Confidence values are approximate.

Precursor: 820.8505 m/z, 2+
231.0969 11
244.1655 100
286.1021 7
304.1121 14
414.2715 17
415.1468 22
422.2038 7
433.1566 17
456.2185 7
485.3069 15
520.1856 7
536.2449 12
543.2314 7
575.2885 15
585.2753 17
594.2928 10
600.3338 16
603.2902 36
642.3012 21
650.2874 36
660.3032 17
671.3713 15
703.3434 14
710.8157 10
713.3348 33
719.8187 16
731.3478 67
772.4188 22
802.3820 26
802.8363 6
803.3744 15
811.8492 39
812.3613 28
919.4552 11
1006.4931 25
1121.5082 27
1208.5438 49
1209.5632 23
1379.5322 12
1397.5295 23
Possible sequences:
1) SDTESDSM(ox)TADAGLPK [99%]
Elemental formula: C64H105N17O31S | Precursor mass error: -1.1 ppm | Intensity explained: 55% | Bond coverage: 12 of 15 | Source protein: Uncharacterized protein C19orf44 (C19orf44, Q9H6X5) | Protein positions: 114-129 | Precursor neutral mass: 1639.686 Da | Order not fixed by the main ion series: S1-D2, G13-L14, P15-K16
Matched peaks:
231.0969 11 internal TE
244.1655 100 y_2
286.1021 7 b_3-H2O
304.1121 14 b_3
414.2715 17 y_4
415.1468 22 b_4-H2O
422.2038 7 none
433.1566 17 b_4
456.2185 7 none
485.3069 15 y_5
520.1856 7 b_5
536.2449 12 none
543.2314 7 none
575.2885 15 none
585.2753 17 none
594.2928 10 none
600.3338 16 y_6
603.2902 36 none
642.3012 21 none
650.2874 36 none
660.3032 17 none
671.3713 15 y_7
703.3434 14 none
710.8157 10 y_14-H2O(2+)
713.3348 33 none
719.8187 16 y_14(2+)
731.3478 67 none
772.4188 22 y_8
802.3820 26 none
802.8363 6 none
803.3744 15 none
811.8492 39 parent-H2O(2+)
812.3613 28 none
919.4552 11 y_9
1006.4931 25 y_10
1121.5082 27 y_11
1208.5438 49 y_12
1209.5632 23 none
1379.5322 12 b_14-H2O
1397.5295 23 b_14

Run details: Species sampled: Homo sapiens. For these spectra the fragmentation method was HCD.